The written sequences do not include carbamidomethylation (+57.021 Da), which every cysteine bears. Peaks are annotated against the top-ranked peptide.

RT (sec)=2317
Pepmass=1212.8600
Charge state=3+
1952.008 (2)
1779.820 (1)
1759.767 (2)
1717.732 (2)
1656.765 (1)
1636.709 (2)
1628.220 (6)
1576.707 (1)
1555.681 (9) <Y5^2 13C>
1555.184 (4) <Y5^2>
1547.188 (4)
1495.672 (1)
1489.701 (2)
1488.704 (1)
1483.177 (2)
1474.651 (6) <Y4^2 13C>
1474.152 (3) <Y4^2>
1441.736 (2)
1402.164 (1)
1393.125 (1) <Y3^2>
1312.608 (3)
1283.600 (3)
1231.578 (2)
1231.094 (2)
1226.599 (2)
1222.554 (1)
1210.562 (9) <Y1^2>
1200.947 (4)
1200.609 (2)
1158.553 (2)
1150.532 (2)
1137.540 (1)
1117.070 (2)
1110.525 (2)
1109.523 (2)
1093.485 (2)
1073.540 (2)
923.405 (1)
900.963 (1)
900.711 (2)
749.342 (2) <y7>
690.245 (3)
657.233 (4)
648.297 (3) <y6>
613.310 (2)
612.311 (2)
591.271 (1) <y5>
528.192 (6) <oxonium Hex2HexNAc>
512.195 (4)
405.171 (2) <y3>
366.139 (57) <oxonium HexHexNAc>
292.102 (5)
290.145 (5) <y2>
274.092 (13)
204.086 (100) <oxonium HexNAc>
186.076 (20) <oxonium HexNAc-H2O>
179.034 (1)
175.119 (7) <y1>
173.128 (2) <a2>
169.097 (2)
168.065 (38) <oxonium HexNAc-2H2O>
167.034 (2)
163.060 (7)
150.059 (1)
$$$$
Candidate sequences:
* SLGSGGSVSQLFSNFTGSVDDR, glycosylated (about 1420 Da of glycan, composition uncertain) | 0.90

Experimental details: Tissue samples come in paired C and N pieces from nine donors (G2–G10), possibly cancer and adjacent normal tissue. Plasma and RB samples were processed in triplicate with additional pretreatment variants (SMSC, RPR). Proteolysis: trypsin. Note that fragmentation was by HCD.